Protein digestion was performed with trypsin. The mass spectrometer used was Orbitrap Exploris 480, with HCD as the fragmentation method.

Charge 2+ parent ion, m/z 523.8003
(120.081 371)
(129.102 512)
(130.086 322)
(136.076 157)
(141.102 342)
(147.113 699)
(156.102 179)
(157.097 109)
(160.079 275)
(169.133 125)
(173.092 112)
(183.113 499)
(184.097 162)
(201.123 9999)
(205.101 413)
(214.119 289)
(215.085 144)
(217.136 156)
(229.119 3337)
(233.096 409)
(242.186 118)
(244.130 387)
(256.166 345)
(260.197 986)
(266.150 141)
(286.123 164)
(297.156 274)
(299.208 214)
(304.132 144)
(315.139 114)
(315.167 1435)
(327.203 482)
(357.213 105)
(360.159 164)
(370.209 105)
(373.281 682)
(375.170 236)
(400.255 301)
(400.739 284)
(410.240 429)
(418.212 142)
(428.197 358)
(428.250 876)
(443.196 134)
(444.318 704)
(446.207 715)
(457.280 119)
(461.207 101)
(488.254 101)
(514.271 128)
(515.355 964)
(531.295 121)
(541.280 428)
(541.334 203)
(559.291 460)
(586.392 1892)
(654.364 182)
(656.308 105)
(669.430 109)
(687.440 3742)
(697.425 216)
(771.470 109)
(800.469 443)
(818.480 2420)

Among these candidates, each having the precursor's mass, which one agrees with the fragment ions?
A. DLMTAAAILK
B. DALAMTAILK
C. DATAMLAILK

Option A, DLMTAAAILK. b and y ions matched to peaks: 11 for A, 4 for B and 4 for C.

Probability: 99%
Peak assignments: 147.113: y1; 260.197: y2; 373.281: y3; 444.318: y4; 515.355: y5; 586.392: y6; 687.440: y7; 818.480: y8; 229.119: b2; 360.159: b3; 461.207: b4; 129.102: y1-H2O; 130.086: y1-NH3; 242.186: y2-H2O; 669.430: y7-H2O; 800.469: y8-H2O; 400.739: y8-H2O^2; 457.280: y9-H2O^2; 443.196: b4-H2O; 656.308: b7-H2O; 201.123: a2; 173.092: internal-TA; 205.101: internal-MT-CO; 214.119: internal-AAA; 215.085: internal-MT-H2O; 233.096: internal-MT; 244.130: internal-TAA; 256.166: internal-AAI; 286.123: internal-MTA-H2O; 304.132: internal-MTA; 315.167: internal-TAAA; 327.203: internal-AAAI; 375.170: internal-MTAA